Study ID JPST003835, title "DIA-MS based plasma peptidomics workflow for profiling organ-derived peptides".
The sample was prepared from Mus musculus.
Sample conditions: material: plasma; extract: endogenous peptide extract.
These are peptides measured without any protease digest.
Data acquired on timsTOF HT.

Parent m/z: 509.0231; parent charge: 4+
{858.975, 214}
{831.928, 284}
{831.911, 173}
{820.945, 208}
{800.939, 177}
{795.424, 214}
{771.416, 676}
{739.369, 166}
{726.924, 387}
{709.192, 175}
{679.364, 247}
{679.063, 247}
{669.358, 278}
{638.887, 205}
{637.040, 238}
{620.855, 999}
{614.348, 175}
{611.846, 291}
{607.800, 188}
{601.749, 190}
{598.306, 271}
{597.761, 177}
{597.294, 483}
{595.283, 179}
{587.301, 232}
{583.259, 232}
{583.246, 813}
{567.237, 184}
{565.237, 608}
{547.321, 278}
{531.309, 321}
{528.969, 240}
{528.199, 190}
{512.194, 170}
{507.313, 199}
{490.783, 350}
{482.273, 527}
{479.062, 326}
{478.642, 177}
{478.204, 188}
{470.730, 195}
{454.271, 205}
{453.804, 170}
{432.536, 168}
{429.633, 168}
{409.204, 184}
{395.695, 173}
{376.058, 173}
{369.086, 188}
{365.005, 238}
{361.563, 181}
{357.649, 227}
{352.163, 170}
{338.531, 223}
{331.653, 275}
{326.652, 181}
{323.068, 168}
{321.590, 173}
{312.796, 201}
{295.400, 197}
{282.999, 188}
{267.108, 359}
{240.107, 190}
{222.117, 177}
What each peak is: y4 (482.273) | y5 (597.294) | y7 (795.424) | y9++ (490.783) | y10++ (547.321) | y11++ (620.855) | b2 (267.108) | b5 (583.246) | b8++ (470.730) | b12++ (669.358) | y11-H2O++ (611.846) | b4-H2O (478.204) | b5-H2O (565.237) | b6-H2O++ (331.653)
Candidates, best first:
  EHTQSPIFLGKVVDPTHK: confident, 99%
Modifications: none
Calculated mass: 2032.0742 Da
Mass error: -5.3 ppm
Share of listed intensity explained: 35%
From protein: Alpha-1-antitrypsin 1-1 (Serpina1a, P07758)
Residues: 396-413
Protein's organism: Mus musculus
Observed mass: 2032.063 Da
Order taken from the database: E1-H2, T3-S5, P6-I7, G10-K11, P15-K18